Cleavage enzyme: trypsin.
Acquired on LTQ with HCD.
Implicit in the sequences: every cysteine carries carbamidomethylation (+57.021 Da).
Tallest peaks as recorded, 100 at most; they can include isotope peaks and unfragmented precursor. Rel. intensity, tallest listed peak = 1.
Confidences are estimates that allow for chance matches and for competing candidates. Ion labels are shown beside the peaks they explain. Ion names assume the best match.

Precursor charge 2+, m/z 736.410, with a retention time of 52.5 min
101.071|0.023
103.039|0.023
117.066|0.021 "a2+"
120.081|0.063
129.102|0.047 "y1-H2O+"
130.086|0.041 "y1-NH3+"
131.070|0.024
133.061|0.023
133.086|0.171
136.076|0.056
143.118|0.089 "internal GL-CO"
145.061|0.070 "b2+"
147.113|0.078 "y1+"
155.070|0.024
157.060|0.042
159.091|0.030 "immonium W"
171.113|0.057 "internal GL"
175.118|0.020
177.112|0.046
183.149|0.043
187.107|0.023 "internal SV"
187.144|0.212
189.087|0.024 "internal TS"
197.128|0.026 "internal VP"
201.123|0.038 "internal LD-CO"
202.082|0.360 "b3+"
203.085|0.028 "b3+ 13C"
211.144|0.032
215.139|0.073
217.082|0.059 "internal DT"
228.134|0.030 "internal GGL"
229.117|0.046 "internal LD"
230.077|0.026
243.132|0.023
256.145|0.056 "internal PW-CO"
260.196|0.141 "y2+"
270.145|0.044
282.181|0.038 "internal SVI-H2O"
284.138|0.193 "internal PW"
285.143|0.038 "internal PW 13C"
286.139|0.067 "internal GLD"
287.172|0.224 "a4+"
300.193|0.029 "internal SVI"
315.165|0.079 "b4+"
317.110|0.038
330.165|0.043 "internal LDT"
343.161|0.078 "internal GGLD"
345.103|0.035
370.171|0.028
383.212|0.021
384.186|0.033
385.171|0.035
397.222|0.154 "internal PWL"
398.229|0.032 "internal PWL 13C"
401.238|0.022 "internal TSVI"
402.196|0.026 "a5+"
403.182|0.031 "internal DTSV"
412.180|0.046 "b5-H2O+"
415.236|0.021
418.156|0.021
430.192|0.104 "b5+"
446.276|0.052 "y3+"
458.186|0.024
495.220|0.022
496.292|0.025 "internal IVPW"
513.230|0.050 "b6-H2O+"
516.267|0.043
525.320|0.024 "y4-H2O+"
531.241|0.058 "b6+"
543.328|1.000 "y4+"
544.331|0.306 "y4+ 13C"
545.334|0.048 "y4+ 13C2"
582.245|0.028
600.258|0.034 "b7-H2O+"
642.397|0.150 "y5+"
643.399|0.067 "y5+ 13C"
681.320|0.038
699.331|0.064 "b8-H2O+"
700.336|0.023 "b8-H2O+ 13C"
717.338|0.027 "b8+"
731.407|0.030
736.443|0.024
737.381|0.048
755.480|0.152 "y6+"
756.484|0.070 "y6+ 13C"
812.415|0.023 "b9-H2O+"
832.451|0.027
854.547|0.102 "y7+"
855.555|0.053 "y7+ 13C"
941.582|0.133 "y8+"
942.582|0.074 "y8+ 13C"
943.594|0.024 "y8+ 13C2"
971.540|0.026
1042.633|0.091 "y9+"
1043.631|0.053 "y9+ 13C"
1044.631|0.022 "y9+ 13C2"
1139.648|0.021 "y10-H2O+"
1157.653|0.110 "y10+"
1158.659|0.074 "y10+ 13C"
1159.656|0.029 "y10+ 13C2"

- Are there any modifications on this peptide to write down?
  No modifications to list.

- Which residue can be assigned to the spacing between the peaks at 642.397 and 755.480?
  A difference of 113.083 is observed; it matches leucine or isoleucine (L/I), residue mass 113.084.

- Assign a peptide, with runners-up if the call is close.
  - SGGLDTSVIVPWLK	very high

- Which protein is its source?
  Argininosuccinate synthase, chloroplastic (At4g24830, Q9SZX3), residues 104 to 117; the same sequence is also encoded elsewhere (other genes: 1).

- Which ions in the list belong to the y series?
  y1, y2, y3, y4, y5, y6, y7, y8, y9 and y10.

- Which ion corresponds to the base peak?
  m/z 543.328 is due to y4+, that is, the last 4 residues (PWLK), charge 1+.

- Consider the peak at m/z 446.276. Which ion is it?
  m/z 446.276 is due to y3+, that is, the last 3 residues (WLK), charge 1+.